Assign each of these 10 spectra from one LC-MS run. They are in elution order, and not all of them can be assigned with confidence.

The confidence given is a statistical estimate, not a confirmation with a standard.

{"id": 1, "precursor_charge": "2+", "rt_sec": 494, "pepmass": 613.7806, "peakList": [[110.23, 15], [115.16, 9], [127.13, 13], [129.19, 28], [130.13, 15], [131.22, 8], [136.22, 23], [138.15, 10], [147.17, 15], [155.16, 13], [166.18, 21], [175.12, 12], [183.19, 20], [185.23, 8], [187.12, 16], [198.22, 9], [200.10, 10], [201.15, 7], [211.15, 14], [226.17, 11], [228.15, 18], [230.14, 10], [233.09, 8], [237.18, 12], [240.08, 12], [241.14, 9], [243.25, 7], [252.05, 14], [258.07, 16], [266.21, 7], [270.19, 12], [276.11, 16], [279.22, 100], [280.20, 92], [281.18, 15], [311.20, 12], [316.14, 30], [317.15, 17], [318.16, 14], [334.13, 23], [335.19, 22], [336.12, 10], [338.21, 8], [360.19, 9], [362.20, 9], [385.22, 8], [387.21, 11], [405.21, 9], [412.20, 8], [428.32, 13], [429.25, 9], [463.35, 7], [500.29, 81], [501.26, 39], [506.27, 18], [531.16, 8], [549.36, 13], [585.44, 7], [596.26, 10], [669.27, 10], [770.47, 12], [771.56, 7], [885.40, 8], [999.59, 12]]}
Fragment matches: y8²⁺ (500.29), y1-H2O (129.19), Imm-Y (136.22), b2 (228.15), y4 (506.27), y2 (276.11), y2-H2O (258.07), y1 (147.17), b2-NH3 (211.15), y8 (999.59), y6 (770.47), y3-H2O (387.21), y5 (669.27), a2 (200.10), y3 (405.21), y7 (885.40), y6+i (771.56)
Leading candidate: LNNDTYTEEK
Confidence: 0.99
Chemical formula: C51H79N13O22; Species: Apis mellifera

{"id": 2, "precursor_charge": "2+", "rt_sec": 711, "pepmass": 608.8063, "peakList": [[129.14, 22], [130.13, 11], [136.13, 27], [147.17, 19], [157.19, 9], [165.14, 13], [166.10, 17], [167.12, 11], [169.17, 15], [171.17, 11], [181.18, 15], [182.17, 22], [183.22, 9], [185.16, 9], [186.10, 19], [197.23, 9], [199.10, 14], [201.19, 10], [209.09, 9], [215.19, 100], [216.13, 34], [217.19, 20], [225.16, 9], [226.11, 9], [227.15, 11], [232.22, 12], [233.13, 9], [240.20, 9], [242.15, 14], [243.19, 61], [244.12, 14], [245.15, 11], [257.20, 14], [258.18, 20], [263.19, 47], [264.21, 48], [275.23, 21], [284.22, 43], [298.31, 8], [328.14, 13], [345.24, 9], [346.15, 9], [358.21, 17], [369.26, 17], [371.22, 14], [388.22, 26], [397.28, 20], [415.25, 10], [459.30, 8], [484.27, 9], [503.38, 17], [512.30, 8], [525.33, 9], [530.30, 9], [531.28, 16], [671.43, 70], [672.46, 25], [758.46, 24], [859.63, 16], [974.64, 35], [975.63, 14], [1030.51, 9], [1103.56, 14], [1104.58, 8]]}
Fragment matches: a2 (215.19), y6 (671.43), b2 (243.19), y9 (974.64), y3 (388.22), y6+i (672.46), y7 (758.46), y1-H2O (129.14), y2 (275.23), y2-NH3 (258.18), y1 (147.17), b3 (358.21), y4 (503.38), y8 (859.63), y2-H2O (257.20), y9+i (975.63), y10 (1103.56), b2-H2O (225.16), b4 (459.30), y10+i (1104.58)
Leading candidate: IEDTSPADLQK
Confidence: 0.99
Chemical formula: C51H85N13O21; Species: Apis mellifera

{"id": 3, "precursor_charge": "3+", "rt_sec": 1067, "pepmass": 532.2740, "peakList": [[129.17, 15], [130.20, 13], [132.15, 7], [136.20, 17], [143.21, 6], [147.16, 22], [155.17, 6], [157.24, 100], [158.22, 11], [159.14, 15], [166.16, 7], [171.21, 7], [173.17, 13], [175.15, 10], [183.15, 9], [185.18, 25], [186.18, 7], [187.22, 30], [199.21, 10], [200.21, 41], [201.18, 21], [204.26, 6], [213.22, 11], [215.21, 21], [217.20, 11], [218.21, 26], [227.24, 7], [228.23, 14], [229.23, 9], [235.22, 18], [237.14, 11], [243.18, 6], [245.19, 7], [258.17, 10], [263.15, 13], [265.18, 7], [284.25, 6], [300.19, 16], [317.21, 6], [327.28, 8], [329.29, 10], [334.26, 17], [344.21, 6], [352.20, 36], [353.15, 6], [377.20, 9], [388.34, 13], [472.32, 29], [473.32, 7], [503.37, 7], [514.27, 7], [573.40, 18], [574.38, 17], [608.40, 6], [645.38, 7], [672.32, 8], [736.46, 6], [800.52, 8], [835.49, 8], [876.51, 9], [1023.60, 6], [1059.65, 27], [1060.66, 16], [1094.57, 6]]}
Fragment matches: a2 (157.24), y2-H2O (200.21), y11 (1059.65), y2 (218.21), b2 (185.18), y1 (147.16), y6 (574.38), b3 (300.19), y11+i (1060.66), y3²⁺ (159.14), y1-H2O (129.17), y4 (388.34), y5 (503.37), y7 (645.38)
Leading candidate: AIDVHPTDTAADAVAK
Confidence: 0.99
Chemical formula: C68H111N19O25; Species: Apis mellifera

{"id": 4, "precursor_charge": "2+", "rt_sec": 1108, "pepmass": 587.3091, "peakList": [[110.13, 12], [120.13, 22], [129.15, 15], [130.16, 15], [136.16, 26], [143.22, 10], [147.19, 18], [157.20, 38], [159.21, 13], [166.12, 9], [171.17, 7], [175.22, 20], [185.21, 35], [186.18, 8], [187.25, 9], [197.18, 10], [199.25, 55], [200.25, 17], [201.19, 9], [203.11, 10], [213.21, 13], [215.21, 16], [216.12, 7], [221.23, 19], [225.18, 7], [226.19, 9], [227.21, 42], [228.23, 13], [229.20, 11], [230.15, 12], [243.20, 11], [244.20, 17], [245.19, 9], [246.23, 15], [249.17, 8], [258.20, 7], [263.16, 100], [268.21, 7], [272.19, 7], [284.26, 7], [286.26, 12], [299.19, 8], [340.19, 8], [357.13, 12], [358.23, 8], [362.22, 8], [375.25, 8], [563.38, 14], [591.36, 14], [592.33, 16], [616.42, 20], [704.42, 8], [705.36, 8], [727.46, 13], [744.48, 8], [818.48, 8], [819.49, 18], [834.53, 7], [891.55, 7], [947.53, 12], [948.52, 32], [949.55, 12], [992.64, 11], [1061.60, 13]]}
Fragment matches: a2 (199.25), b2 (227.21), y1-H2O (157.20), y1 (175.22), y2 (246.23), y5 (591.36), y8 (947.53), y7 (818.48), y6 (704.42), y3 (375.25)
Leading candidate: ILENLSEEAR
Confidence: 0.99
Chemical formula: C49H84N14O19; Species: Apis mellifera

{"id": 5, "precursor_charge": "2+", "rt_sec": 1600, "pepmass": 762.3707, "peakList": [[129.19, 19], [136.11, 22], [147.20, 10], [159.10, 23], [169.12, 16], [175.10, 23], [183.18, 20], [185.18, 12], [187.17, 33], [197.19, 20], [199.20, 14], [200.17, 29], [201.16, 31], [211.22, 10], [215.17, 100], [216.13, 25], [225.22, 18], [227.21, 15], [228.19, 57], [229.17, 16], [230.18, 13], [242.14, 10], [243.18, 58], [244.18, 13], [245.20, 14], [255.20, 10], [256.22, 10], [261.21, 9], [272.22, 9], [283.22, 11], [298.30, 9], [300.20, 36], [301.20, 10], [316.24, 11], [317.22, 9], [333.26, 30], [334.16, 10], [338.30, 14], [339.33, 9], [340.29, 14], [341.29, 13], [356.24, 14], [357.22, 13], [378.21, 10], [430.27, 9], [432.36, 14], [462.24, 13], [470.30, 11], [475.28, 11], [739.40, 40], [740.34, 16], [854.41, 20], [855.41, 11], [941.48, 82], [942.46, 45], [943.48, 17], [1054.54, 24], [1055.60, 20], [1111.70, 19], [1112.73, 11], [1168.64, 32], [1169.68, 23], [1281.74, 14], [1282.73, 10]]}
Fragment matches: a2 (215.17), y8 (941.48), b2 (243.18), y8+i (942.46), y6 (739.40), y10 (1168.64), y3 (333.26), y9 (1054.54), y1 (175.10), y10+i (1169.68), Imm-Y (136.11), y7 (854.41), y9+i (1055.60), b2-H2O (225.22), y6+i (740.34), y11 (1281.74), b3 (356.24), b3-H2O (338.30), y4 (462.24), y7+i (855.41), b4 (470.30), y3-NH3 (316.24), y11+i (1282.73)
Leading candidate: EILNISDNYEGTR
Confidence: 0.99
Chemical formula: C64H102N18O25; Species: Apis mellifera

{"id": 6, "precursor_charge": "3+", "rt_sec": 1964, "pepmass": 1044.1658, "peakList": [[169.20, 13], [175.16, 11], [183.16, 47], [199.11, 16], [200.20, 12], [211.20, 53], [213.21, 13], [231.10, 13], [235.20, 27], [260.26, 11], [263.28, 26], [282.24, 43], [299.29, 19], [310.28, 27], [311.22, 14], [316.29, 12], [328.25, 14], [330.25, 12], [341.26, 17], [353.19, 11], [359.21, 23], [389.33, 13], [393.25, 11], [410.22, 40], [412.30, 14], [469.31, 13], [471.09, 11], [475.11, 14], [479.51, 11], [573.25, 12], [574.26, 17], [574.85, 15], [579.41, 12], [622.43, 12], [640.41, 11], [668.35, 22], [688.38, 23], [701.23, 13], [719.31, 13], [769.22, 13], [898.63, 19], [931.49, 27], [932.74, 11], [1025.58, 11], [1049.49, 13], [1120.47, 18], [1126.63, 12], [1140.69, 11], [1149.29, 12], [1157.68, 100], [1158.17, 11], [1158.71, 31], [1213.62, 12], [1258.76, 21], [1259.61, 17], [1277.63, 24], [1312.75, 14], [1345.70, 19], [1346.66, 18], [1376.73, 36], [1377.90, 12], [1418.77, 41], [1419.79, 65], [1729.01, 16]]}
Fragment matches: y10 (1157.68), b12 (1376.73), y8 (931.49), b11 (1277.63), y6 (688.38), b3 (359.21), y11 (1258.76), y12 (1345.70), y12+i (1346.66), b3-H2O (341.26), b10²⁺ (574.85), b6 (719.31), y4-H2O (469.31), b9 (1049.49), b12+i (1377.90), y10²⁺ (579.41), y10-NH3 (1140.69), y2 (260.26)
Leading candidate: KDDNVM(ox)ESNVEVPLAQSTPENESNNIIK
Confidence: 0.90
Chemical formula: C129H212N36O52S; Species: Apis mellifera

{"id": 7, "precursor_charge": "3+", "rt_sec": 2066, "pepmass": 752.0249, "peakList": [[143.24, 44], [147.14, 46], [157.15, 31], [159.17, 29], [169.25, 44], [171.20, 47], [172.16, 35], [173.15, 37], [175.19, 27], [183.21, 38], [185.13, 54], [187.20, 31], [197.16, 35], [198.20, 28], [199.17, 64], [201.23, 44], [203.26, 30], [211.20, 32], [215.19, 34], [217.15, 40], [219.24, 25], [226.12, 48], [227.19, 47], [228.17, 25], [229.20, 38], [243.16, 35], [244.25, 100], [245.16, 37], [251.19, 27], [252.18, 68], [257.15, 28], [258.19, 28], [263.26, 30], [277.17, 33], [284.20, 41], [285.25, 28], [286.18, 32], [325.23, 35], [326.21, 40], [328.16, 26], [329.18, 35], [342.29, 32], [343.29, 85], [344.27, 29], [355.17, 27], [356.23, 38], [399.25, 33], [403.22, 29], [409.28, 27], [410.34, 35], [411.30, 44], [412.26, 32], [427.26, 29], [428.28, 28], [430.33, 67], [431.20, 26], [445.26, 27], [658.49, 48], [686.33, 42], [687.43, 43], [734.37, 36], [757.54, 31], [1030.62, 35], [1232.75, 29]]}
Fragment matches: a3 (244.25), y3 (343.29), y4 (430.33), y6 (658.49), y1 (147.14), b2 (201.23), b2-H2O (183.21), a2 (173.15), y7 (757.54), y11-NH3 (1232.75), b4-H2O (355.17), y4+i (431.20)
Leading candidate: ISATETGESEFESEVEVSPVK
Confidence: 0.90
Chemical formula: C96H152N22O40; Species: Apis mellifera

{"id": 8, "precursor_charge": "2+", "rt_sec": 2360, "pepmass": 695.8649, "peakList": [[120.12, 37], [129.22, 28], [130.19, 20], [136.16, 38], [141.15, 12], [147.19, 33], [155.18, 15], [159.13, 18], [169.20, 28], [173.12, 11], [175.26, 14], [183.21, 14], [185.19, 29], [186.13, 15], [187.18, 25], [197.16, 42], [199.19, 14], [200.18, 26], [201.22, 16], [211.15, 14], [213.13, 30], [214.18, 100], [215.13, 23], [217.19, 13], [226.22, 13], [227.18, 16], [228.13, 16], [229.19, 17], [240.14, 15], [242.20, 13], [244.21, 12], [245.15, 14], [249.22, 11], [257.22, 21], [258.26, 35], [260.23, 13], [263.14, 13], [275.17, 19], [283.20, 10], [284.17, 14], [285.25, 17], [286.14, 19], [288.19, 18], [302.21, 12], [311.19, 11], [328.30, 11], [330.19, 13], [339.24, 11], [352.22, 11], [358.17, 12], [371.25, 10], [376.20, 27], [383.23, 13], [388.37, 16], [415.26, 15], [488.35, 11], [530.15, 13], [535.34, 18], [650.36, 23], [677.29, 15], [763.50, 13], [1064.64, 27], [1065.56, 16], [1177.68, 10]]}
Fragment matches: b2 (214.18), b2-NH3 (197.16), Imm-F (120.12), y2-NH3 (258.26), y1 (147.19), y9 (1064.64), y5 (650.36), y2-H2O (257.22), y2 (275.17), y4 (535.34), y3 (388.37), y9+i (1065.56), y6 (763.50), y10 (1177.68), y3-NH3 (371.25)
Leading candidate: VNLGDEIDFIQK
Confidence: 0.99
Chemical formula: C62H99N15O21; Species: Apis mellifera

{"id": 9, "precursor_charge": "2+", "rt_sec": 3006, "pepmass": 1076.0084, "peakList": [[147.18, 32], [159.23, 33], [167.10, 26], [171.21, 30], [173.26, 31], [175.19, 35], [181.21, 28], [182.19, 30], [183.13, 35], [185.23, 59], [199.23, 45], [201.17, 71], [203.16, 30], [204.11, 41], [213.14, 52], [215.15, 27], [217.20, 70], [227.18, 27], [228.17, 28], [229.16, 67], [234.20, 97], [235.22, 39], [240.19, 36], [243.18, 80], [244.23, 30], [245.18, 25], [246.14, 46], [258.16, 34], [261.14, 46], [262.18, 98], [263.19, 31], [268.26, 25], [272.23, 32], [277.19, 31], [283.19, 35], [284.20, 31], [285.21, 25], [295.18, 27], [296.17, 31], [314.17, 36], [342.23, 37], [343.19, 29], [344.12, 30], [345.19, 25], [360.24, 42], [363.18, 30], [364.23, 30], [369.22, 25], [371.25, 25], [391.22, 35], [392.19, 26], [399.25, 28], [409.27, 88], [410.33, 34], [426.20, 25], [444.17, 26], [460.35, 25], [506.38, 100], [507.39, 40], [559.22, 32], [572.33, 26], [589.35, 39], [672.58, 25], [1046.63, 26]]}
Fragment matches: y4 (506.38), y2 or b2 (262.18), a2 (234.20), y3 or b3 (409.27), y4+i (507.39), y1 (147.18)
Leading candidate: NFFSQFGTIVEVEM(ox)PFDK
Confidence: 0.45
Next best: EKNTVTNNEEKENMEVNK isolated at M+1 (prob. 0.10); something else (prob. 0.45)
More than one peptide fits the precursor and some of the fragments.

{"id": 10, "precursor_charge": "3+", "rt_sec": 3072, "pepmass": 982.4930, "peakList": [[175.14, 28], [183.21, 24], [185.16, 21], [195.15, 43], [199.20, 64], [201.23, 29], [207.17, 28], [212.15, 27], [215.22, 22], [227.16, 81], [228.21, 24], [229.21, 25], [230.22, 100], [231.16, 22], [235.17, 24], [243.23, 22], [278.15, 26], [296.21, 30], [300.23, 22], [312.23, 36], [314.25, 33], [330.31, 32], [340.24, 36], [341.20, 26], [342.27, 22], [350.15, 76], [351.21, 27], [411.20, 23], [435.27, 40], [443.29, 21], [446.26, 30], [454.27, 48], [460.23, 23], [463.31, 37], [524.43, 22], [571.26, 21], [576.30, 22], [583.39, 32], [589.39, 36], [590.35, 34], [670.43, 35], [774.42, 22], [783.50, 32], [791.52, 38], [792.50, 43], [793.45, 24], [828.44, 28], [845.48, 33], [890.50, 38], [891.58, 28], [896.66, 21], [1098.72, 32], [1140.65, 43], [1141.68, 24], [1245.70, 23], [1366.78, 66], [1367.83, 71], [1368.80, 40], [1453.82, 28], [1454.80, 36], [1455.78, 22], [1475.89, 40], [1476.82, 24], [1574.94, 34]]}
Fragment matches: b2 (230.22), y12 (1475.89), y5 (670.43), y13 (1574.94), y6 (783.50), y9 (1098.72), y4 (583.39), y3 (446.26), b7-H2O or y14-H2O²⁺ (828.44), b13-NH3 (1453.82), b2-H2O (212.15), y12+i (1476.82), y10 or y21²⁺ (1245.70), y2-NH3 (243.23), y7 (896.66)
Leading candidate: TQPELNYNNPTVVTEFSDILSHWIK
Confidence: 0.90
Chemical formula: C134H201N33O42; Species: Apis mellifera

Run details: Sample source (organism): Apis mellifera. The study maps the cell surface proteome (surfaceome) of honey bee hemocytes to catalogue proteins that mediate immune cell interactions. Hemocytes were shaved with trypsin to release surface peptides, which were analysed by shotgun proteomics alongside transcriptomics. The sample was digested using trypsin. Spectra were acquired by HCD fragmentation; the instrument was Orbitrap Exploris 240. Fragment masses are of low resolution, good to about 0.5 m/z.